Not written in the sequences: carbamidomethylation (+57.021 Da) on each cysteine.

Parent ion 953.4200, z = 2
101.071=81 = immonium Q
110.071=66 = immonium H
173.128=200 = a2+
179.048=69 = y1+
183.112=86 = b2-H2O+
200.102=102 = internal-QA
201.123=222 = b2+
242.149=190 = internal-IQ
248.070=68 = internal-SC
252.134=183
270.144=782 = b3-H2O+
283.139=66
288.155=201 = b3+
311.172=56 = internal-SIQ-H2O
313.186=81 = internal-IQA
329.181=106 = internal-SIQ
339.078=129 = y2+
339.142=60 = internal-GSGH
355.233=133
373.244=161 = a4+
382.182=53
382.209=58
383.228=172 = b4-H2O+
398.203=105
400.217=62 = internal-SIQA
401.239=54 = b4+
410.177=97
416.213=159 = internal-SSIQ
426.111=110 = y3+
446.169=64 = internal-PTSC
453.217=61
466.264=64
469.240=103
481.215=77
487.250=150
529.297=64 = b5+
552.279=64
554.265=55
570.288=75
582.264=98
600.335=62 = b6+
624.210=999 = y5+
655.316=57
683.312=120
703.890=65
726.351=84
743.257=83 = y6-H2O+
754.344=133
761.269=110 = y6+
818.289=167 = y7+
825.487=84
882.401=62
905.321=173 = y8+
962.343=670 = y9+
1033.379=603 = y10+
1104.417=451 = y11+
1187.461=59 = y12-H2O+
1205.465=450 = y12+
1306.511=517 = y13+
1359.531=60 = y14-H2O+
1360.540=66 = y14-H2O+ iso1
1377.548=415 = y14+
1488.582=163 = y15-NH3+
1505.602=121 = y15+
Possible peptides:
1) ISSIQATTAAGSGHPTSCC 0.99
Modified residues: only the fixed ones; Elemental formula: C75H124N24O30S2; Mass error: -5.4 ppm; Matched intensity: 81%; Cleavages seen: 16 of 18; Protein match: Transketolase (TKT, P29401); Precursor neutral mass: 1904.825 Da; Order not fixed by the main ion series: I1-S2, P15-T16

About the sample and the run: Organism of origin: Homo sapiens. Sample details: strain: HEK293; material: cells; extract: total proteome; method: SILAC labelling; fraction: 13. The method of fragmentation was HCD.